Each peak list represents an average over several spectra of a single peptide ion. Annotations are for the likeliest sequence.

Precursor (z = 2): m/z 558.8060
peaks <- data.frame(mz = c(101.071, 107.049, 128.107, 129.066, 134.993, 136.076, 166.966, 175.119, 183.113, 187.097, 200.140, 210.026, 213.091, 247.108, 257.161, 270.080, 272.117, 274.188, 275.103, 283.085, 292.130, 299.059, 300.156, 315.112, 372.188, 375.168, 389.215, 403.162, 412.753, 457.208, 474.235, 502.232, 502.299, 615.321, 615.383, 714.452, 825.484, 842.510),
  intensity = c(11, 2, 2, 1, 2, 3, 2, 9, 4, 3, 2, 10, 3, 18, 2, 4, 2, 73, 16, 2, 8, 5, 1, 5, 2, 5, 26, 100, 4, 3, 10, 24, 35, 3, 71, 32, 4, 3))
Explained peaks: 175.119 is y1; 274.188 is y2; 389.215 is y3; 502.299 is y4; 615.383 is y5; 714.452 is y6; 842.510 is y7; 275.103 is b2; 403.162 is b3; 502.232 is b4; 257.161 is y2-17; 372.188 is y3-17; 825.484 is y7-17; 412.753 is y7-18^2; 247.108 is a2; 375.168 is a3; 474.235 is a4; 292.130 is int(YQ); 101.071 is Imm-Q; 136.076 is Imm-Y
Ranking:
#1 E[Glu->pyro-Glu]YQVLLDVR, 99%
Chemical formula: C51H81N13O15; Calculated mass: 1115.5975 Da; Matched intensity: 89%; Bonds covered: 7 of 8

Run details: Origin (species): Homo sapiens. The technique used to fragment the peptides was HCD.